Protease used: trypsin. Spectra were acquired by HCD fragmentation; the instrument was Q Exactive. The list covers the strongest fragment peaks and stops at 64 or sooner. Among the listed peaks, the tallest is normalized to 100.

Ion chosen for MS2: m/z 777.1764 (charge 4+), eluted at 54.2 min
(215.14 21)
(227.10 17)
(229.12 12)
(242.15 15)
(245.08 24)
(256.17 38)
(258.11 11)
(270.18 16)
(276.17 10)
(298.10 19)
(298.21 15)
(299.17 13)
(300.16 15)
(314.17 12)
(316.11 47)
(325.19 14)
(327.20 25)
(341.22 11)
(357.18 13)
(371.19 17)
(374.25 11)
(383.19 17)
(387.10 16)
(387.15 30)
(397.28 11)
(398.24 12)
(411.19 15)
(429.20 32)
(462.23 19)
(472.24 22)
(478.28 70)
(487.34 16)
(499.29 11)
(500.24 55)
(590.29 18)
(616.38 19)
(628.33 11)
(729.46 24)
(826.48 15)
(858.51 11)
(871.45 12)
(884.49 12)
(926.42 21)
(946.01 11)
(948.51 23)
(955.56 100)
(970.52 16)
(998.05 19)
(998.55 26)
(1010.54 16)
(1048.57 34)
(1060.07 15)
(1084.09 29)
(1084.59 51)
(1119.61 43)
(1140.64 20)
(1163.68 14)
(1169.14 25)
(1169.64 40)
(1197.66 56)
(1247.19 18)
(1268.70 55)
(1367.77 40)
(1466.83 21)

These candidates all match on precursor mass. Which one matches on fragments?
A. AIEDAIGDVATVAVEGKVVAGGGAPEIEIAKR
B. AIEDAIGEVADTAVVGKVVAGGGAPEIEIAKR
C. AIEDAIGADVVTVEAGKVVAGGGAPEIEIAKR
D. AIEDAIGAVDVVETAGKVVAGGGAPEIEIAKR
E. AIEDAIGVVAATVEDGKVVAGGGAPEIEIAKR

E, namely AIEDAIGVVAATVEDGKVVAGGGAPEIEIAKR. Ion matches (b and y): 17 for A, 17 for B, 17 for C, 17 for D and 23 for E.

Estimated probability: 99%
Assignments:
| m/z | ion |
|---|---|
| 227.10 | int. PE |
| 229.12 | int. VE |
| 242.15 | int. AIG |
| 245.08 | int. ED |
| 256.17 | int. GVV |
| 270.18 | int. IGV |
| 298.10 | int. EDA-H2O |
| 300.16 | int. DAI |
| 314.17 | b3+ |
| 316.11 | int. EDA |
| 327.20 | int. GVVA |
| 341.22 | int. AIGV |
| 357.18 | int. DAIG |
| 374.25 | y3+ |
| 411.19 | b4-H2O+ |
| 429.20 | b4+ |
| 472.24 | a5+ |
| 478.28 | y8++ |
| 487.34 | y4+ |
| 500.24 | b5+ |
| 616.38 | y5+ |
| 729.46 | y6+ |
| 826.48 | y17++ |
| 858.51 | y7+ |
| 946.01 | b20-H2O++ |
| 948.51 | y19++ |
| 955.56 | y8+ |
| 998.05 | y20++ |
| 998.55 | y20++ 13C |
| 1048.57 | y21++ |
| 1084.09 | y22++ |
| 1084.59 | y22++ 13C |
| 1119.61 | y23++ |
| 1140.64 | y11+ |
| 1169.14 | y24++ |
| 1169.64 | y24++ 13C |
| 1197.66 | y12+ |
| 1247.19 | y26++ |
| 1268.70 | y13+ |
| 1367.77 | y14+ |
| 1466.83 | y15+ |